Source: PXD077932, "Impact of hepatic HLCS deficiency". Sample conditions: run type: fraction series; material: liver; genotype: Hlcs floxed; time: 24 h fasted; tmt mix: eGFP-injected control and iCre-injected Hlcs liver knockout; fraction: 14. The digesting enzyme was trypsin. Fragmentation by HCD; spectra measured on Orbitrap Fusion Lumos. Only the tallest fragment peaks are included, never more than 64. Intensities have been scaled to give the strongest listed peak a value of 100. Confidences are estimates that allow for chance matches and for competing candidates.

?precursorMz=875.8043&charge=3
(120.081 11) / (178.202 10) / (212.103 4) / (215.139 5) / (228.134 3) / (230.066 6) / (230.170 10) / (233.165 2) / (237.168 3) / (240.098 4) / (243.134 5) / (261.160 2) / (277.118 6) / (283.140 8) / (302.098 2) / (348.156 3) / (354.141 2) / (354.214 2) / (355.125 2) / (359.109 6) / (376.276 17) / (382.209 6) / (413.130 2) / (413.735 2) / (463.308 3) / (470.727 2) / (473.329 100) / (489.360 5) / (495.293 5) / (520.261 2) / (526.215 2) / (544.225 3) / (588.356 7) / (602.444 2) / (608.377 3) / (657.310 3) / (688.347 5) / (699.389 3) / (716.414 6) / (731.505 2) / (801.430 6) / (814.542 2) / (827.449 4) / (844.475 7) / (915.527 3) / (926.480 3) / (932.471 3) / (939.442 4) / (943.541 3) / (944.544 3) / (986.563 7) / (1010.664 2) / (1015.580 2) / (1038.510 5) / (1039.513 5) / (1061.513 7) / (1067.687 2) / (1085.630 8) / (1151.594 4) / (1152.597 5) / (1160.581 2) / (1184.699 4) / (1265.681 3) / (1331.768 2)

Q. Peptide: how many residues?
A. It contains 22 residues.

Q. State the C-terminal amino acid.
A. The residue is lysine (K).

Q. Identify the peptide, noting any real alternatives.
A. LEEGDLPNAVLLFEAAVQQDPK[TMT6plex] [very strong, 99%]

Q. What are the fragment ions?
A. y1 (376.28) | y2 (473.33) | y2^2+ (237.17) | y3 (588.36) | y4 (716.41) | y5 (844.48) | y6 (943.54) | b2 (243.13) | b5 (544.23) | b6 (657.31) | b9 (939.44) | b10 (1038.51) | b11 (1151.59) | y4-17 (699.39) | y5-17 (827.45) | y5-18^2+ (413.74) | b5-18 (526.22) | a2 (215.14) | int. PN (212.10) | int. VQ (228.13) | int. LF-28 (233.17) | int. LF (261.16) | int. FE (277.12) | int. PNA (283.14) | int. EGD (302.10) | int. FEA (348.16) | int. PNAV (382.21) | int. PNAVL (495.29) | int. PNAVLL (608.38) | imm(F) (120.08) | cleaved tag (230.17) | y6 isotope (944.54) | b10 isotope (1039.51) | b11 isotope (1152.60)